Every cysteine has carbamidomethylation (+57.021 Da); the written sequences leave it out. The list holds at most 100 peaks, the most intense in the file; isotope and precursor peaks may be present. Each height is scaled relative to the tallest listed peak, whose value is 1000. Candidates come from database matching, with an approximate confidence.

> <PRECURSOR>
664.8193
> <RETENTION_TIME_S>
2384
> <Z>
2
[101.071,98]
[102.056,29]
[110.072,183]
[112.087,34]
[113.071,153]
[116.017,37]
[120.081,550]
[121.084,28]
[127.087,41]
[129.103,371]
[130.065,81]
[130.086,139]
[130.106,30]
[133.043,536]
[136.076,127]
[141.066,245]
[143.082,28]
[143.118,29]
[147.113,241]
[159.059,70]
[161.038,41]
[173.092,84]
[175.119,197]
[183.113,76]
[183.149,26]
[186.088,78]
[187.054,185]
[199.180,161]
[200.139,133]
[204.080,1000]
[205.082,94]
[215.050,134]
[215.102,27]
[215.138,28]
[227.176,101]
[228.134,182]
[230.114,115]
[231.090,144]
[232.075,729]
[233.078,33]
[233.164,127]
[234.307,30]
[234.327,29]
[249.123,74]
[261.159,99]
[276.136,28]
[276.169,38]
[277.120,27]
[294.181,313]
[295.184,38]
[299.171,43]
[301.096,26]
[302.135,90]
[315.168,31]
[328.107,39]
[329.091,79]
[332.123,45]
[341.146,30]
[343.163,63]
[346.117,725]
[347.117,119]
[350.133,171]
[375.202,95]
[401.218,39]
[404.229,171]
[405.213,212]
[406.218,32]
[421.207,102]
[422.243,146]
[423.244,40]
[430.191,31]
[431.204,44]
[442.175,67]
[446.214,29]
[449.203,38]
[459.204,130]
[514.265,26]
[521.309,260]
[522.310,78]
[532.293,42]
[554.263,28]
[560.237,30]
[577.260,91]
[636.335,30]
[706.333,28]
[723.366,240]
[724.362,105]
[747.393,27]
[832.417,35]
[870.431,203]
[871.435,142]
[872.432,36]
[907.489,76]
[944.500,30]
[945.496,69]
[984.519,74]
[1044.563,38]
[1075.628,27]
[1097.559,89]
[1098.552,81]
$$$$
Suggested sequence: CANLFSDVQFK
Confidence: 0.99
Competing matches: none close
Mods: only the fixed ones
Elemental formula: C59H89N15O18S
Theoretical neutral mass: 1327.6231 Da
Protein: X-ray repair cross-complementing protein 6 (XRCC6, P12956)
Organism: Homo sapiens
Residues whose order the peaks leave open: C1-A2
Labelled peaks: y1 at 147.113 | y2 at 294.181 | y3 at 422.243 | y4 at 521.309 | y5 at 636.335 | y6 at 723.366 | y7 at 870.431 | y9 at 1097.559 | b2 at 232.075 | b3 at 346.117 | b4 at 459.204 | y1-H2O at 129.103 | y1-NH3 at 130.086 | y2-H2O at 276.169 | y3-H2O at 404.229 | y3-NH3 at 405.213 | b3-H2O at 328.107 | b3-NH3 at 329.091 | b4-NH3 at 442.175 | a1 at 133.043 | a2 at 204.080 | a4 at 431.204 | internal-AN at 186.088 | internal-NL-CO at 200.139 | internal-DV at 215.102 | internal-NL at 228.134 | internal-LF-CO at 233.164 | internal-LF at 261.159 | internal-QF at 276.136 | internal-ANL at 299.171 | internal-SDV at 302.135 | internal-FSD-H2O at 332.123 | internal-DVQ at 343.163 | internal-FSD at 350.133 | internal-NLF at 375.202 | internal-SDVQ at 430.191 | internal-FSDV at 449.203 | immonium Q at 101.071 | immonium F at 120.081 | immonium F 13C at 121.084 | y1-H2O 13C at 130.106 | a2 13C at 205.082 | b2 13C at 233.078 | y2 13C at 295.184 | b3 13C at 347.117 | y3-NH3 13C at 406.218 | y3 13C at 423.244 | y4 13C at 522.310 | y7 13C at 871.435 | y7 13C2 at 872.432

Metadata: The biological source of the sample is Homo sapiens. Pilot study comparing proteomics quantification strategies (label-free, tandem mass tag labelling and data-independent acquisition) on lung squamous cell carcinomas and adjacent lung tissues. This dataset is the label-free arm: four tumour and four adjacent non-tumour tissue samples, each split into 12 basic reversed-phase fractions and injected in duplicate. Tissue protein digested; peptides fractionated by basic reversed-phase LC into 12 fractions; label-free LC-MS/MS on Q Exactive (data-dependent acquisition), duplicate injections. Sample details: material: lung tissue; clinical group: lung squamous cell carcinoma tumor; method: label-free LC-MS/MS, Q Exactive, basic reversed-phase fractionation; fraction: bRPLC fraction 11. Fragmentation technique: HCD.